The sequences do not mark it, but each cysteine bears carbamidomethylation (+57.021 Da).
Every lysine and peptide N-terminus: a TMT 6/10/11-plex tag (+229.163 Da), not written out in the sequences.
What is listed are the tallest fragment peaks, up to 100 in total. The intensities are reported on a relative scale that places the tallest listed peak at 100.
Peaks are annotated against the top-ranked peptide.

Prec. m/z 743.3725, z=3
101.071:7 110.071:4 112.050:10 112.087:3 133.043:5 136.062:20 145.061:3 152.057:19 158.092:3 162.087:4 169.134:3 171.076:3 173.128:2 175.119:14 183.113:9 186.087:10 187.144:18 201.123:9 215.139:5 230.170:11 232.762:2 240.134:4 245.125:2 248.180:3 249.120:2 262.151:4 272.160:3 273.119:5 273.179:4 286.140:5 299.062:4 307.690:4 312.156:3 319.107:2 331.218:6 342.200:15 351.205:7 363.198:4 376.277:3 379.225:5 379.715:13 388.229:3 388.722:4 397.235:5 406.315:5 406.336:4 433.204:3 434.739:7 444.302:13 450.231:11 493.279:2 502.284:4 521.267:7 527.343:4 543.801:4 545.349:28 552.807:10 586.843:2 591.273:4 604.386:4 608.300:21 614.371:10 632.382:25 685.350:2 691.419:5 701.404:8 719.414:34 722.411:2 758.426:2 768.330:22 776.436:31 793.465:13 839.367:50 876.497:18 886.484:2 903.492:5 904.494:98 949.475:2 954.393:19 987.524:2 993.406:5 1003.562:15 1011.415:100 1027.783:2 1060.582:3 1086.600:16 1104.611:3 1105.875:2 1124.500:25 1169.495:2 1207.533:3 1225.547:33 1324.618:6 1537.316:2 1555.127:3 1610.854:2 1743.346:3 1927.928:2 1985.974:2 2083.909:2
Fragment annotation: {"175.12": "y1", "262.15": "y2", "363.20": "y3", "450.23": "y4", "521.27": "y5", "608.30": "y6", "768.33": "y7", "839.37": "y8", "954.39": "y9", "1011.42": "y10", "1124.50": "y11", "1225.55": "y12", "1324.62": "y13", "331.22": "b1", "444.30": "b2", "545.35": "b3", "632.38": "b4", "719.41": "b5", "776.44": "b6", "904.49": "b7", "1003.56": "b8", "1104.61": "b9", "158.09": "y1-NH3", "245.13": "y2-NH3", "433.20": "y4-NH3", "591.27": "y6-NH3", "993.41": "y10-H2O", "1207.53": "y12-H2O", "527.34": "b3-H2O", "614.37": "b4-H2O", "701.40": "b5-H2O", "758.43": "b6-H2O", "886.48": "b7-H2O", "1086.60": "b9-H2O", "604.39": "a4", "691.42": "a5", "876.50": "a7", "145.06": "internal SG", "173.13": "internal VT-CO", "183.11": "internal VT-H2O", "186.09": "internal GQ", "187.14": "internal LT-CO", "201.12": "internal VT", "215.14": "internal LT", "272.16": "internal TLG", "273.12": "internal SGQ", "286.14": "internal LGD", "319.11": "internal ACS", "101.07": "imm Q", "112.09": "imm R-NH3", "133.04": "imm C(cam)", "230.17": "cleaved tag"}
Best match: TLTSSGQVTLGDACSASTSR - almost certain
Modifications: only the fixed ones; Bond coverage: 19 of 19; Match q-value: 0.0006; Neutral mass: 2227.096 Da; Order taken from the database: none

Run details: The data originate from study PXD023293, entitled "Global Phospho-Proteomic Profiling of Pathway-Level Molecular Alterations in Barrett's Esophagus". Biological source: Homo sapiens. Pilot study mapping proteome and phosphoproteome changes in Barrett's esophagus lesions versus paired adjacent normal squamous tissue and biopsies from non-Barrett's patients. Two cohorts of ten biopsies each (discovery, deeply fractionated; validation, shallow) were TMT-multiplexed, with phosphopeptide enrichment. Conditions of this sample: material: esophageal biopsy; multiplexed: Barrett's esophagus, paired adjacent normal and non-Barrett's control biopsies. Digestion: trypsin. The instrument used was Q Exactive HF-X. The software merged each recognised isotope cluster into one peak at charge 1.